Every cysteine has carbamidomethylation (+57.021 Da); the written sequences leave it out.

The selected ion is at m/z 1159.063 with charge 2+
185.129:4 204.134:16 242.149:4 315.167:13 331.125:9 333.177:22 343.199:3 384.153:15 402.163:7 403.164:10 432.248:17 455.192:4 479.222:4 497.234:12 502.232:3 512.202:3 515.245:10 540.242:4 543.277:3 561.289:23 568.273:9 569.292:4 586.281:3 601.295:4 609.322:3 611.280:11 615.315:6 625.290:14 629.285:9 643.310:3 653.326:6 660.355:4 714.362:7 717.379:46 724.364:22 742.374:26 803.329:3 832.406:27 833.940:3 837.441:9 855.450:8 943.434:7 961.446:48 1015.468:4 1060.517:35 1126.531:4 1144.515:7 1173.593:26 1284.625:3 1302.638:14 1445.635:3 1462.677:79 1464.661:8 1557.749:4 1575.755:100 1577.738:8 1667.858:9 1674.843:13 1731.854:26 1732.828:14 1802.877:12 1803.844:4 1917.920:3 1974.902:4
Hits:
#1 LAGTGDAGVICELVEDGVEVEGK | 0.99
Mods: only the fixed ones
Formula: C97H161N25O38S
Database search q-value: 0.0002
Precursor neutral mass: 2316.111 Da
Peak annotations: 185.129 -> b2; 204.134 -> y2; 242.149 -> b3; 315.167 -> y3-H2O; 331.125 -> internal GTGD; 333.177 -> y3; 343.199 -> b4; 403.164 -> internal ICE; 432.248 -> y4; 497.234 -> b6-H2O; 502.232 -> internal VICE; 515.245 -> b6; 543.277 -> y5-H2O; 561.289 -> y5; 568.273 -> b7-H2O; 586.281 -> b7; 625.290 -> b8-H2O; 643.310 -> b8; 660.355 -> y6; 717.379 -> y7; 724.364 -> b9-H2O; 742.374 -> b9; 832.406 -> y8; 837.441 -> b10-H2O; 855.450 -> b10; 943.434 -> y9-H2O; 961.446 -> y9; 1015.468 -> b11; 1060.517 -> y10; 1126.531 -> b12-H2O; 1144.515 -> b12; 1173.593 -> y11; 1284.625 -> y12-H2O; 1302.638 -> y12; 1445.635 -> y13-NH3; 1462.677 -> y13; 1557.749 -> y14-H2O; 1575.755 -> y14; 1674.843 -> y15; 1731.854 -> y16; 1802.877 -> y17; 1917.920 -> y18; 1974.902 -> y19

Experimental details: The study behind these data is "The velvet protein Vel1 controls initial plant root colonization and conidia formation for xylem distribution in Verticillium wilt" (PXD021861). This one is from Verticillium dahliae JR2. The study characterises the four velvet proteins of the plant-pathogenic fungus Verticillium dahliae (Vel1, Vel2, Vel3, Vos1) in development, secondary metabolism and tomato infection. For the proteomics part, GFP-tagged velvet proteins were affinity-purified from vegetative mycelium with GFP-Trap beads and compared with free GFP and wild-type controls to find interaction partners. Sample details: strain: JR2; material: mycelium; medium: potato dextrose medium; time: 72 h growth; extract: GFP-Trap affinity pull-down. Proteins were digested with trypsin. Acquisition instrument: Q Exactive HF. Processing: isotope clusters collapsed and converted to charge 1; other peaks left as measured.